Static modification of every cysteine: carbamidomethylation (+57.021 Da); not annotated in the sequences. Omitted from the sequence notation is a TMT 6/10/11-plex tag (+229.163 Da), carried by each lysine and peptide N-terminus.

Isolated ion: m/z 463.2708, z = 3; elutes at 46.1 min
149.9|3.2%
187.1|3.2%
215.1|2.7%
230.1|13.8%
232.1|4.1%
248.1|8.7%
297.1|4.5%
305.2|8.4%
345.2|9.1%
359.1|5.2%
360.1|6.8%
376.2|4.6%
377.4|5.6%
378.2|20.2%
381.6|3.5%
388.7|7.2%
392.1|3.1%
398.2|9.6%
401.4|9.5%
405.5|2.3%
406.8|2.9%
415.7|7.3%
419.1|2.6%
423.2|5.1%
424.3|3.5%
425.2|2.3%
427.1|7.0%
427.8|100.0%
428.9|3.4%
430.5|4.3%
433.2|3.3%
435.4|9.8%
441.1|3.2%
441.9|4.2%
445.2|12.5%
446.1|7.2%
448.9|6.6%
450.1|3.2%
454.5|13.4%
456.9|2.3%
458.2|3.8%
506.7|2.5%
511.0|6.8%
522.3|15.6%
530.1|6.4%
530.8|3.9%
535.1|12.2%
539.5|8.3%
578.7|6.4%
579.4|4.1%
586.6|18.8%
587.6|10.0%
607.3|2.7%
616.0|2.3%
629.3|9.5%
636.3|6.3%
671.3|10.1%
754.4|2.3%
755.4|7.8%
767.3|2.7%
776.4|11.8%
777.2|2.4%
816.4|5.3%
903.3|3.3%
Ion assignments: 232.1 (y2), 345.2 (y3), 458.2 (y4), 423.2 (y8++), 671.3 (b5), 522.3 (b8++)
Rank 1: VVDGAMQIIGR
Certainty: high
Modifications: only the fixed ones; Monoisotopic mass: 1386.7856 Da; Precursor error: +3.6 ppm; Bond coverage: 5 of 10; Taxon: Escherichia coli; Order not fixed by the main ion series: V1-D3, G4-A5, M6-Q7, G10-R11

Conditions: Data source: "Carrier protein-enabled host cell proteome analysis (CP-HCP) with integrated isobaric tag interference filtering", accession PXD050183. Derived from Escherichia coli. The study tests how a high-abundance recombinant protein (BSA) interferes with quantification of E. coli host cell proteins in TMT-multiplexed carrier-proteome experiments. It compares MS2 and MS3 (SPS with real-time search) acquisition methods and introduces an interference detection channel to flag co-isolation and co-fragmentation. The proteins were cleaved with trypsin. Instrument and fragmentation method: Orbitrap Fusion, CID. The fragment scans are low resolution (about ±0.5 m/z).